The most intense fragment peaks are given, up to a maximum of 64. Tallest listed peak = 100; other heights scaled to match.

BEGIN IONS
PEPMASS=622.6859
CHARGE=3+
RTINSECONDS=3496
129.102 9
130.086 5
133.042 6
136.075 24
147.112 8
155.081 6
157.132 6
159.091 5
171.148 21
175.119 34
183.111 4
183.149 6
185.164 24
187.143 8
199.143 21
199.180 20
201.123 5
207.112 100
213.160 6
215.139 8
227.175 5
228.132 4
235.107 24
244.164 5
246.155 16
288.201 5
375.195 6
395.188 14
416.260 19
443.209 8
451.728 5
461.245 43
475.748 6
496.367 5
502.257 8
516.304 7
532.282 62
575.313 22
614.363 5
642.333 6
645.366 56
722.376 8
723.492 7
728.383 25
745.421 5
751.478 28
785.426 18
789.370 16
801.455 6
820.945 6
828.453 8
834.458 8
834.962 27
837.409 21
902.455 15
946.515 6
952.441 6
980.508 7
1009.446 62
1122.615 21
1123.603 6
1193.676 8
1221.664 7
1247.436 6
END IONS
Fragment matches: 175.119 is y(1) +R; 461.245 is y(5); 532.282 is y(6) +A; 645.366 is y(7) +I; 801.455 is y(9) +GV; 227.175 is b(2) +LI; 751.478 is b(7); 1122.615 is b(11); 1221.664 is b(12) +V; 288.201 is b(5)-H2O++; 416.260 is b(8)-NH3++; 199.180 is a(2); 1193.676 is a(12); 133.042 is imm. C(cam)
ID: LILRPSAPGC[Carbamidomethyl]GVIAGGATR (secure, 99%)
Mods: carbamidomethylation on C10 | Elemental formula: C80H140N26O23S | Calculated monoisotopic mass: 1865.0305 Da | Error: +2.9 ppm | Bond coverage: 8 of 18

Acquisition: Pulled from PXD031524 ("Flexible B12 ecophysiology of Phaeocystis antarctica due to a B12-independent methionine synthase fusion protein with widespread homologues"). In terms of species, the sample is from Phaeocystis antarctica. enzyme=trypsin. Recorded on Q Exactive.